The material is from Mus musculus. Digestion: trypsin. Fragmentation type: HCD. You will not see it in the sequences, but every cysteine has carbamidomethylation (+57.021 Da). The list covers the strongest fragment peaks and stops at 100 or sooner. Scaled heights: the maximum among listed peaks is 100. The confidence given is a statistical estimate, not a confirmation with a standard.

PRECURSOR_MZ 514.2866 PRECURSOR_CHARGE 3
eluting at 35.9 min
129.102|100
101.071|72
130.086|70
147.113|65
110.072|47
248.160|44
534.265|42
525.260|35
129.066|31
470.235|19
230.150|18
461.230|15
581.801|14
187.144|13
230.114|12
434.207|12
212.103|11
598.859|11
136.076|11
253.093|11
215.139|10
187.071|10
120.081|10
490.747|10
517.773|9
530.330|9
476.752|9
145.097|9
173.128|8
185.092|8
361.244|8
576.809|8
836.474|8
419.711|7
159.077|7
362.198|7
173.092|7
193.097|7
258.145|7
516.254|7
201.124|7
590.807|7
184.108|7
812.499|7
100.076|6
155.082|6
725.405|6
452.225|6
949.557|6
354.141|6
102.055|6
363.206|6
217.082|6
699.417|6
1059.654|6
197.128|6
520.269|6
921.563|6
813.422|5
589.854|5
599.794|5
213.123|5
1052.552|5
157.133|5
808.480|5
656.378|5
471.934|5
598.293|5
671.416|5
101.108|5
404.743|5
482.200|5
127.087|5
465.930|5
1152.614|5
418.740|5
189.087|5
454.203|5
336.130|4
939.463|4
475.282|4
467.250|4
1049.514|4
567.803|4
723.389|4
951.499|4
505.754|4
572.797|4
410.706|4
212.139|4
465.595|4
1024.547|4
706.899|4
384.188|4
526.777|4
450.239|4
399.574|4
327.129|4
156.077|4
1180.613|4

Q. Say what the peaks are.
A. 147.113 = y1+, 248.160 = y2+, 361.244 = y3+, 1059.654 = y9+, 530.330 = y9++, 598.859 = y10++, 656.378 = y11++, 706.899 = y12++, 129.066 = b2+, 230.114 = b3+, 482.200 = b5+, 434.207 = b8++, 490.747 = b9++, 534.265 = b10++, 1180.613 = b11+, 590.807 = b11++, 129.102 = y1-H2O+, 130.086 = y1-NH3+, 230.150 = y2-H2O+, 589.854 = y10-H2O++, 212.103 = b3-H2O+, 327.129 = b4-H2O+, 1049.514 = b10-H2O+, 525.260 = b10-H2O++, 581.801 = b11-H2O++, 101.071 = a2+, 454.203 = a5+, 1152.614 = a11+, 145.097 = internal AT-CO, 155.082 = internal AT-H2O, 173.092 = internal AT, 173.128 = internal LS-CO, 187.144 = internal IT-CO, 189.087 = internal TD-CO, 197.128 = internal IT-H2O, 201.124 = internal LS, 215.139 = internal IT, 217.082 = internal TD, 253.093 = internal DH, 336.130 = internal TDH-H2O, 354.141 = internal TDH, 101.108 = Imm-K, 110.072 = Imm-H

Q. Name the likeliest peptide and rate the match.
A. GATDHTQRLSIITK (very strong, 99%)

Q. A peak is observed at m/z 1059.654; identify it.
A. m/z: 1059.654 | Ion: y9+ | Description: the last 9 residues (TQRLSIITK), charge 1+

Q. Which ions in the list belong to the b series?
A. b2, b3, b5, b8, b9, b10 and b11.

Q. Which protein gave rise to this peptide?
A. Cytoplasmic dynein 1 heavy chain 1 (Dync1h1, Q9JHU4), residues 3846 to 3859.